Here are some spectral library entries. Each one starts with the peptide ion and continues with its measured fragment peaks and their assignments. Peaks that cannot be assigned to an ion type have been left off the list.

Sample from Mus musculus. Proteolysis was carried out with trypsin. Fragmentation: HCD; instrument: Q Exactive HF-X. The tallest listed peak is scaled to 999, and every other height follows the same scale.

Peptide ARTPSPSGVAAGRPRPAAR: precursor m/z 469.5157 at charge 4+
175.118 270 y(1)
211.118 247 b(2)-NH3
329.191 249 b(3)
414.244 163 y(4)
454.930 481 y(14)+++
465.012 300 prec-H2O++++
465.265 295 prec-NH3++++
467.769 241 y(9)-NH3++
476.283 243 y(9)++
485.283 181 a(5)
495.266 258 b(5)-H2O
503.288 606 y(10)-NH3++
511.800 830 y(10)++
513.279 999 b(5)
516.288 239 y(16)+++
549.967 234 y(17)+++
581.335 302 y(12)-NH3++
589.845 379 y(12)++
624.849 378 y(13)-NH3++
633.365 415 y(13)++
681.887 180 y(14)++
754.379 585 b(8)
Probability correct: 99%